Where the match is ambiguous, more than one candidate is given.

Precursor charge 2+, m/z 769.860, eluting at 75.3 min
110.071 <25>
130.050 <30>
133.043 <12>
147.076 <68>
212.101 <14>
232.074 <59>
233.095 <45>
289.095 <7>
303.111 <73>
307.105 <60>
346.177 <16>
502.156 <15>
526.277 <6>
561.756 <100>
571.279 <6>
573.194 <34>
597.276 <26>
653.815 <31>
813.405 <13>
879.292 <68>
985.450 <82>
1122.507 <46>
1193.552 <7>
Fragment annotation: y5 (571.279), y7 (813.405), y9 (985.450), y10 (1122.507), y10^2 (561.756), y11 (1193.552), y11^2 (597.276), y12^2 (653.815), b2 (233.095), b3 (346.177), Imm-H (110.071)
Candidate peptides:
* TMLAHGDLEMGHAR, probability 0.90
Modified residues: none
Chemical formula: C63H103N21O20S2
Calculated monoisotopic mass: 1537.7130 Da
Explained intensity: 47%
Bonds covered: 6 of 13
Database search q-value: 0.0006
Observed mass: 1537.705 Da
Residues whose order the peaks leave open: T1-M2, G6-D7, L8-E9, M10-R14

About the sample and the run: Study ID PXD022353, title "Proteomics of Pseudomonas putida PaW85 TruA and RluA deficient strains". Sample: Pseudomonas putida KT2440. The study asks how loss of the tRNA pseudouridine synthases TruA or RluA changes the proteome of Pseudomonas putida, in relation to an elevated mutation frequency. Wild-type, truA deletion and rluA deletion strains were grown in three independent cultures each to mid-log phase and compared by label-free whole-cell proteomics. Cleavage enzyme: trypsin. The peptides were measured on LTQ Orbitrap XL.